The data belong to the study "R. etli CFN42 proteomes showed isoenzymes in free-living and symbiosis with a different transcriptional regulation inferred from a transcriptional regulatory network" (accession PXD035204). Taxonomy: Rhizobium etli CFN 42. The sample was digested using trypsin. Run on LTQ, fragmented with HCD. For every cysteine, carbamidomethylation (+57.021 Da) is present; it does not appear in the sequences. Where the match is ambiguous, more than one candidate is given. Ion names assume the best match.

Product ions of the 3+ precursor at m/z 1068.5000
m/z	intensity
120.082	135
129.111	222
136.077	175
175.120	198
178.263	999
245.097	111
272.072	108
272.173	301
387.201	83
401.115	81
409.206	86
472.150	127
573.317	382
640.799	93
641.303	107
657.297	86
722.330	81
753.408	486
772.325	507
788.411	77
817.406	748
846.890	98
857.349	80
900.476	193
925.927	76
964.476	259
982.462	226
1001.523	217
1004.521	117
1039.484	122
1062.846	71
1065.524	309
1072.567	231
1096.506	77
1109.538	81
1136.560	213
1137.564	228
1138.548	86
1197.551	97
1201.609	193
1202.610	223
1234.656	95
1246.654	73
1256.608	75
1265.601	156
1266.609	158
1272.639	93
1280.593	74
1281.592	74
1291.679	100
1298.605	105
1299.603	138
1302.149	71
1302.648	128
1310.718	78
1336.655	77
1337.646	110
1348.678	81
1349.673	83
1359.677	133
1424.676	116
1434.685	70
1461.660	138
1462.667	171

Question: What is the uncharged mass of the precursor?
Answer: Subtract 1.00728 from the m/z and multiply the result by 3: 3202.478 Da.

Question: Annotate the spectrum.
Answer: 175.120 -> y_1, 272.173 -> y_2, 573.317 -> y_5, 817.406 -> y_7, 409.206 -> y_7++, 964.476 -> y_8, 1065.524 -> y_9, 1136.560 -> y_10, 1265.601 -> y_11, 657.297 -> b_6, 772.325 -> b_7, 982.462 -> b_9, 1039.484 -> b_10, 1096.506 -> b_11, 1197.551 -> b_12, 1298.605 -> b_13, 1461.660 -> b_14, 753.408 -> y_7-CH4SO, 900.476 -> y_8-CH4SO, 1001.523 -> y_9-CH4SO, 1072.567 -> y_10-CH4SO, 1201.609 -> y_11-CH4SO, 1272.639 -> y_12-CH4SO, 1359.677 -> y_13-CH4SO, 1280.593 -> b_13-H2O, 640.799 -> b_13-H2O++, 722.330 -> b_14-H2O++, 846.890 -> b_16-NH3++, 245.097 -> int. PM(ox), 120.082 -> Imm-F, 136.077 -> Imm-Y, 641.303 -> b_13-H2O++ M+1, 1137.564 -> y_10 M+1, 1202.610 -> y_11-CH4SO M+1, 1266.609 -> y_11 M+1, 1281.592 -> b_13-H2O M+1, 1299.603 -> b_13 M+1, 1462.667 -> b_14 M+1

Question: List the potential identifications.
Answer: VRGDNDDPLGGTTYFTASAEATFPM(ox)PGFPR, 99%

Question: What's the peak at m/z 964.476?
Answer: The ion at m/z 964.476 is y_8, corresponding to the last 8 residues (FPMPGFPR), charge 1+.

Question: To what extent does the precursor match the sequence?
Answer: The theoretical m/z is 1068.4961, which gives an error of +3.6 ppm.

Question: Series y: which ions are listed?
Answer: y1, y2, y5, y7, y8, y9, y10 and y11.

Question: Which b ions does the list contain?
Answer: b6, b7, b9, b10, b11, b12, b13 and b14.